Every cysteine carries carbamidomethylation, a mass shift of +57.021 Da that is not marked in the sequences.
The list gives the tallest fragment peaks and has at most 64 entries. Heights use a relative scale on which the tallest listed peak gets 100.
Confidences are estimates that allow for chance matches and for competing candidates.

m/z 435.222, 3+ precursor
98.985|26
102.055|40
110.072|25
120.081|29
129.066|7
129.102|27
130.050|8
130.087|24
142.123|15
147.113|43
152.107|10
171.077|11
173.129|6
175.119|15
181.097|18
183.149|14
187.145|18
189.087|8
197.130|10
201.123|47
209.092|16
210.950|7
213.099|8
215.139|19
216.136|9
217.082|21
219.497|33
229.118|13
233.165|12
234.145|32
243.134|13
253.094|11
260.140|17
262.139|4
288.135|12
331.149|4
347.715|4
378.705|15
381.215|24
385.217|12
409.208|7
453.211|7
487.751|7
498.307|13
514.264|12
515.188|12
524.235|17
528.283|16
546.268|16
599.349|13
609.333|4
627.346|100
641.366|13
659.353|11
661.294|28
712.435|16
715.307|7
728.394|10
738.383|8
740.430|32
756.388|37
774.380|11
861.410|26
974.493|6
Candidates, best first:
1) LTDLSIHDFDK	very high
Modifications: none
Monoisotopic mass: 1302.6456 Da
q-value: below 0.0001
Precursor neutral mass: 1302.644 Da
Order taken from the database: L1-T2
Labelled peaks: 110.072 immonium H, 120.081 immonium F, 129.102 y1-H2O, 130.087 y1-NH3, 147.113 y1, 187.145 a2, 197.130 b2-H2O, 215.139 b2, 262.139 y2, 331.149 y5^2, 409.208 y3, 453.211 internal-SIHD, 487.751 y8^2, 515.188 internal-HDFD, 524.235 y4, 661.294 y5, 774.380 y6, 861.410 y7, 974.493 y8

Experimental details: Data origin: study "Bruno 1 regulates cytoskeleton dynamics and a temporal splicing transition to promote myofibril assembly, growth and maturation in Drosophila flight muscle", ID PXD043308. The sample was sourced from Drosophila melanogaster. The sample: material: flight muscle. Digested with trypsin. The instrument was Q Exactive HF, and the fragmentation method was HCD.